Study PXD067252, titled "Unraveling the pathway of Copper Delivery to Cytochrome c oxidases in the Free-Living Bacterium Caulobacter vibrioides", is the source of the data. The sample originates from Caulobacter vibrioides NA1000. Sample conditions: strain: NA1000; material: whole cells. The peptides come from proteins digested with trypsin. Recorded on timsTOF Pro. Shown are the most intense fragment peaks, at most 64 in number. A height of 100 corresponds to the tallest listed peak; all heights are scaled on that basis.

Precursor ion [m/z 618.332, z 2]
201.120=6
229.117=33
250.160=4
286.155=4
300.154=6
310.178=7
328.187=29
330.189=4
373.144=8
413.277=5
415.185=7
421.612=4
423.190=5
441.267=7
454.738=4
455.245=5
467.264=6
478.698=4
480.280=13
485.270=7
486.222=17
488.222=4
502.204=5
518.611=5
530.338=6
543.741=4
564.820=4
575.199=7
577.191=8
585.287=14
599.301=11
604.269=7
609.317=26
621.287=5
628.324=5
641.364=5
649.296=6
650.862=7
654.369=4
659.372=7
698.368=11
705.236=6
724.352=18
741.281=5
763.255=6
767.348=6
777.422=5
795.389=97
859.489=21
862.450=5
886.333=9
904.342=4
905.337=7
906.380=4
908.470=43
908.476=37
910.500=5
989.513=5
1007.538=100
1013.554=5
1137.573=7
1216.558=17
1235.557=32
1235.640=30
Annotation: y2 +YK (310.178), y4 +GI (480.280), y5 +E (609.317), y6 +D (724.352), y7 +A (795.389), y8 +I (908.470), y8²⁺ (454.738), y9 +V (1007.538), b2 +VE (229.117), b3 +V (328.187), b4 +I (441.267), y9-H2O (989.513), a2 (201.120), a4 (413.277), int(IAD) (300.154)
Plausible peptides:
* VEVIADEGIYK [almost certain]
PTMs: none; Elemental formula: C56H90N12O19; Share of listed intensity explained: 49%; Bond coverage: 7 of 10; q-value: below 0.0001; Neutral mass: 1234.649 Da; Stretches of unproven order: V1-E2, G8-I9, Y10-K11